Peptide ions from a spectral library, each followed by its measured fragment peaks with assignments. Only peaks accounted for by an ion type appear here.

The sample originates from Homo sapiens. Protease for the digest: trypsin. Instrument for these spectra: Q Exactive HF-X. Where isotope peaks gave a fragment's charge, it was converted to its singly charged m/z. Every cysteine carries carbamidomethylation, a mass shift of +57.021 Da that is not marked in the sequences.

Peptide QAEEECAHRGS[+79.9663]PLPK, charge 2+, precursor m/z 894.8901
pic 200.104 intensité 741 = b2
pic 226.156 intensité 4409 = y2-H2O
pic 244.166 intensité 10000 = y2
pic 312.119 intensité 424 = b3-NH3
pic 329.148 intensité 546 = b3
pic 440.181 intensité 506 = b4-H2O
pic 454.303 intensité 3015 = y4
pic 580.349 intensité 670 = y6-H3PO4
pic 736.447 intensité 698 = y7-H3PO4
pic 764.320 intensité 558 = b13-H2O++
pic 772.853 intensité 619 = b14-H3PO4++
pic 781.870 intensité 952 = y14-H3PO4++
pic 830.873 intensité 435 = y14++
pic 873.508 intensité 1203 = y8-H3PO4
pic 944.546 intensité 484 = y9-H3PO4
pic 971.481 intensité 665 = y8
pic 1094.437 intensité 622 = b9-NH3
pic 1104.574 intensité 1295 = y10-H3PO4
pic 1111.465 intensité 558 = b9
pic 1168.493 intensité 597 = b10
pic 1233.619 intensité 1918 = y11-H3PO4
pic 1237.501 intensité 5515 = b11-H3PO4
pic 1334.557 intensité 970 = b12-H3PO4
pic 1362.659 intensité 2376 = y12-H3PO4
pic 1447.642 intensité 5704 = b13-H3PO4
pic 1491.710 intensité 1793 = y13-H3PO4
pic 1517.634 intensité 865 = a13
pic 1527.618 intensité 550 = b13-H2O
pic 1528.602 intensité 3953 = b13-NH3
pic 1545.619 intensité 425 = b13
How sure: 99%